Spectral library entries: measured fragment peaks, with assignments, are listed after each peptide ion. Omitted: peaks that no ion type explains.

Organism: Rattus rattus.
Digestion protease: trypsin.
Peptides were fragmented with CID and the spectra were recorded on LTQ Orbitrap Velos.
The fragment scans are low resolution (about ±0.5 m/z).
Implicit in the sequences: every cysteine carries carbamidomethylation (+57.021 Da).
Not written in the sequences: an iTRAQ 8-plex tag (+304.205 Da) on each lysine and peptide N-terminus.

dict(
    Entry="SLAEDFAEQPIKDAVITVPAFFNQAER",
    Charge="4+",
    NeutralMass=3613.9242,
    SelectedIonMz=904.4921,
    msms=[(1079.57,100,"y9+"),(1080.56,71,"y9+ M+1"),(741.99,12,"y17+++"),(1210.44,10,"b17-H2O++"),(540.53,9,"y9++"),(1062.80,8,"b14++"),(1268.99,8,"b18++"),(764.45,6,"y6+"),(1168.82,6,"b16++"),(617.39,5,"y5+"),(1178.64,3,"y10+"),(911.52,3,"y7+"),(1038.56,3,"b7+"),(765.48,2,"y6+ M+1"),(1179.70,2,"y10+ M+1"),(618.39,2,"y5+ M+1"),(1039.63,1,"b7+ M+1")]
)
Assignment confidence: highly likely

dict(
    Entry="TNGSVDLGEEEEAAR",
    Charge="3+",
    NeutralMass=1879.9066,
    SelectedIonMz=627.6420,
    msms=[(704.45,100,"y6+"),(890.54,73,"y8+"),(878.50,52,"b6+"),(446.32,47,"y4+"),(783.07,40,"b12++"),(891.49,40,"y8+ M+1"),(317.28,40,"y3+"),(575.47,39,"y5+"),(833.46,33,"y7+"),(246.26,32,"y2+"),(406.51,19,"b1+"),(664.49,19,"b4+"),(818.77,18,"b13++"),(834.49,16,"y7+ M+1"),(991.74,16,"b7+"),(854.24,14,"b14++"),(879.57,14,"b6+ M+1"),(1118.56,14,"y10+"),(576.29,12,"y5+ M+1"),(705.48,11,"y6+ M+1"),(1048.69,11,"b8+"),(763.54,10,"b5+"),(992.77,10,"b7+ M+1"),(1177.66,9,"b9+"),(288.33,9,"y5++"),(1119.47,8,"y10+ M+1"),(175.08,8,"y1+"),(665.51,7,"b4+ M+1"),(428.23,7,"y4-H2O+"),(557.43,6,"y5-H2O+")]
)
Assignment confidence: almost certain